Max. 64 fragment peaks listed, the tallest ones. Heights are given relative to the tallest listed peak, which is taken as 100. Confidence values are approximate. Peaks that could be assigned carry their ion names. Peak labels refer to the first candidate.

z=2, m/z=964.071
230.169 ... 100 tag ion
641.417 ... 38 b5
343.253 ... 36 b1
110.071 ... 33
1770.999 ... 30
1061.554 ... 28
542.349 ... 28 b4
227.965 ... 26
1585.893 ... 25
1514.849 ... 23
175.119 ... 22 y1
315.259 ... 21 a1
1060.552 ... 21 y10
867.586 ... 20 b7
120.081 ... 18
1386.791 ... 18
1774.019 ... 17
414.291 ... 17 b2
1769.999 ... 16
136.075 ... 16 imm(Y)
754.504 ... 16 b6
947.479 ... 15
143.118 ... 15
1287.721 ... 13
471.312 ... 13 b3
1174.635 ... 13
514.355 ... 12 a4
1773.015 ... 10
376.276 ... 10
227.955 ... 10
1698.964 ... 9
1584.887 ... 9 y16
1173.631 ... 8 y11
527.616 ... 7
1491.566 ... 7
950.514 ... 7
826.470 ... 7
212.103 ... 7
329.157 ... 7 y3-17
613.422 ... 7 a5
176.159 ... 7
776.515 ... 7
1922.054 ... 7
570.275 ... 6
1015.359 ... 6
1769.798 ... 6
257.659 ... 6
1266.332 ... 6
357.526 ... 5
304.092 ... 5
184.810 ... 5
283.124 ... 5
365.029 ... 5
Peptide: (+229.16)-IAGAVILPNLGGIYNGR
Conf.: 0.99
Molecular formula: C85[13C]4H148N23[15N]O23; Share of listed intensity explained: 47%; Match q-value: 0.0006; Protein match: GH02075p (Tspo, Q9VPR1); Taxon: Drosophila melanogaster; Residues whose order the peaks leave open: P8-G16

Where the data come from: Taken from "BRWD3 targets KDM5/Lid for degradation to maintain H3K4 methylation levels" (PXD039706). The origin of the sample is Drosophila melanogaster. Conditions of this sample: material: embryos; time: 18-24 h after egg laying; extract: anti-HA immunoprecipitation; mixed conditions: BRWD3-HA IP and Oregon-R control IP, 3 replicates each. enzyme=trypsin. The instrument in this experiment was Orbitrap Fusion; ions were fragmented by HCD.